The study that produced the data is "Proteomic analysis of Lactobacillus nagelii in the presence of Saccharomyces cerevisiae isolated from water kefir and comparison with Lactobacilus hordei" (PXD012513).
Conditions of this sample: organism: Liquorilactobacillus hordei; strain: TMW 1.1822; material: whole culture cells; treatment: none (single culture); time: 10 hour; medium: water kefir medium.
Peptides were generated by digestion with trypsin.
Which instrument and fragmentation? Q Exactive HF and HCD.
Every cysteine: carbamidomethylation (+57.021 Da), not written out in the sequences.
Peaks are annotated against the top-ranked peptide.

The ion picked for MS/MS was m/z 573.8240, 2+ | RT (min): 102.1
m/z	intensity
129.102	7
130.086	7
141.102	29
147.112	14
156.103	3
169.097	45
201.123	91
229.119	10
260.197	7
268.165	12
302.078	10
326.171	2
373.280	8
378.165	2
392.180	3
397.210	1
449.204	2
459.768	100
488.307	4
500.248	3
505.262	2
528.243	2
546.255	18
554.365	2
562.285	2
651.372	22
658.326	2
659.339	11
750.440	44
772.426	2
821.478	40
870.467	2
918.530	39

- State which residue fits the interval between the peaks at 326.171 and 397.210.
  Measured gap 71.039 versus residue mass 71.037: a match to alanine (A).

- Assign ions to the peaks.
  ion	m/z
y1-18	129.102
y1-17	130.086
internal PA-28	141.102
y1	147.112
internal PA	169.097
a2	201.123
b2	229.119
y2	260.197
internal PAV	268.165
b3	326.171
y3	373.280
internal VYD	378.165
internal YDI	392.180
b4	397.210
internal AVYD	449.204
y8^2	459.768
y4	488.307
internal PAVYD	546.255
y5	651.372
b6	659.339
y6	750.440
y7	821.478
y8	918.530

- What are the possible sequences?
  - DIPAVYDILK: confident, 99%